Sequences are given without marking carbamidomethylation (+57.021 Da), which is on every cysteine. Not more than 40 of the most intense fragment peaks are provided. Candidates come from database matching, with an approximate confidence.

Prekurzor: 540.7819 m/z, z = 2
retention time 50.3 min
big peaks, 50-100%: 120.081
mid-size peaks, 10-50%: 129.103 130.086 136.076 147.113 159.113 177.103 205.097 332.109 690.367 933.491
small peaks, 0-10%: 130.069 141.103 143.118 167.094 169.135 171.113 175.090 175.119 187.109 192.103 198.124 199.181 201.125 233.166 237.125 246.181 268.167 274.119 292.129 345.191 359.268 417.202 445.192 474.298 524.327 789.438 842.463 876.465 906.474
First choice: FGSVSEDIVK (prob. 0.99)
Modifications: none; Calculated mass: 1079.5499 Da; Explained intensity: 74%; Cleavages seen: 8 of 9; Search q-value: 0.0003; Residues the ladder does not order: S5-E6
Explained peaks: {"Imm-F": 120.081, "y1-H2O": 129.103, "y1-NH3": 130.086, "y1": 147.113, "SV-CO internal": 159.113, "a2": 177.103, "SV internal": 187.109, "b2": 205.097, "y2": 246.181, "b3-H2O": 274.119, "b3": 292.129, "SED internal": 332.109, "y3": 359.268, "SEDI internal": 445.192, "y4": 474.298, "y6": 690.367, "y7": 789.438, "y8": 876.465, "y9": 933.491}

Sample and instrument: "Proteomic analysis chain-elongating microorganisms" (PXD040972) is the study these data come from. Sample conditions: organism: Clostridium kluyveri-dominated enrichment culture; material: cell pellet; medium: mineral medium. Protease for the digest: trypsin. The measurements used Q Exactive as the mass spectrometer and HCD for fragmentation.